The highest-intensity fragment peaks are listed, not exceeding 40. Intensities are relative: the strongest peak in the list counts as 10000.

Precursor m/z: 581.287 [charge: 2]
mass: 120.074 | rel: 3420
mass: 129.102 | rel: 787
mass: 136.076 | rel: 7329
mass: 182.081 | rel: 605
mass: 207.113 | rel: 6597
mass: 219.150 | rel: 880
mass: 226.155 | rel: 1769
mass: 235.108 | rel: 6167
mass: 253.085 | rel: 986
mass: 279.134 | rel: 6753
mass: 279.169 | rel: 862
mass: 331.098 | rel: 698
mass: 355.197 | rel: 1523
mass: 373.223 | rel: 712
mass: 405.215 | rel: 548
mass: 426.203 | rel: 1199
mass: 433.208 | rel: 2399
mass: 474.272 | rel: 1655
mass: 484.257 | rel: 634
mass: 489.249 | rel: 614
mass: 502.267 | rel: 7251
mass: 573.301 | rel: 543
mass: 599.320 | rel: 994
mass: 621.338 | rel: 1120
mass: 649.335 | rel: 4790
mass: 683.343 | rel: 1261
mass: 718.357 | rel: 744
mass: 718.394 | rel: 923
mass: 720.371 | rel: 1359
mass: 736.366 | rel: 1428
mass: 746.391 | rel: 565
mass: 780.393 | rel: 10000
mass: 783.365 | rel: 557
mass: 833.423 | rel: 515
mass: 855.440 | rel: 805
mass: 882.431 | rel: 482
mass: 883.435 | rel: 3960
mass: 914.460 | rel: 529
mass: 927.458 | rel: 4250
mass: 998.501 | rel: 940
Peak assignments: 136.076 = imm. Y; 182.081 = y1; 207.113 = a2; 226.155 = int(PK); 235.108 = b2; 279.134 = y2; 355.197 = int(PKE); 373.223 = int(FPK); 405.215 = int(KEF); 426.203 = y3; 502.267 = int(FPKE); 599.320 = int(PKEFP); 683.343 = y5; 718.357 = b6-H2O; 736.366 = b6; 780.393 = y6; 855.440 = a7; 883.435 = b7; 927.458 = y7; 998.501 = y8
Candidates:
#1 YAFPKEFPY (0.99)
Chemical formula: C60H76N10O14
Explained intensity: 73%
Bonds covered: 7 of 8
Protein: Cyclin-C (CCNC, P24863)
Protein's organism: Homo sapiens
Measured neutral mass: 1160.559 Da
Residues the ladder does not order: K5-E6

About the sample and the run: The sample is from Homo sapiens. Sample details: strain: C1R.B*35:01; material: B-lymphoblastoid cells; genotype: transfected with HLA-B*35:01; treatment: uninfected; extract: HLA class I peptides immunopurified with W6/32 antibody; fraction: pool 6. Protease: none. Spectra from Q Exactive.